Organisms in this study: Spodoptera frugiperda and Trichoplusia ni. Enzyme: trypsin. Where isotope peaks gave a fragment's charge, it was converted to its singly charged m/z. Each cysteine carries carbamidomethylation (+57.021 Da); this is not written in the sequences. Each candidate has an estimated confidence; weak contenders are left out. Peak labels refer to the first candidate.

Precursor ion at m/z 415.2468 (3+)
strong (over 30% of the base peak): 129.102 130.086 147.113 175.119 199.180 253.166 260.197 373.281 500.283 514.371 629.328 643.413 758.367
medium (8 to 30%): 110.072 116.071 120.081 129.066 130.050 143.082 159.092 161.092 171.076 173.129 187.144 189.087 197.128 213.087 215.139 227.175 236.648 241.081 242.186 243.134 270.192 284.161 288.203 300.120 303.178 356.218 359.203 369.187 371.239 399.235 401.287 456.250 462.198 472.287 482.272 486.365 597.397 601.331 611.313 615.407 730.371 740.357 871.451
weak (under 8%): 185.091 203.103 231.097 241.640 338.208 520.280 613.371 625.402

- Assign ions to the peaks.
  129.102 = y1-H2O, 130.086 = y1-NH3, 147.113 = y1, 187.144 = y3^2, 199.180 = LL-CO internal, 203.103 = ET-CO internal, 213.087 = ET-H2O internal, 215.139 = EL-CO internal, 227.175 = LL internal, 231.097 = ET internal, 241.640 = b4-H2O^2, 242.186 = y2-H2O, 243.134 = EL internal, 253.166 = b2-NH3, 260.197 = y2, 270.192 = b2, 338.208 = ELL-H2O internal, 356.218 = ELL internal, 371.239 = a3, 373.281 = y3, 399.235 = b3, 472.287 = a4, 482.272 = b4-H2O, 486.365 = y4, 500.283 = b4, 597.397 = y5-H2O, 601.331 = a5, 611.313 = b5-H2O, 615.407 = y5, 629.328 = b5, 730.371 = a6, 740.357 = b6-H2O, 758.367 = b6, 871.451 = b7

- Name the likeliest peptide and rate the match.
  1. LRETEELLLK (prob. 0.99)

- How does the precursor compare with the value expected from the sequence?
  Calculated m/z 415.2467 implies an error of +0.2 ppm.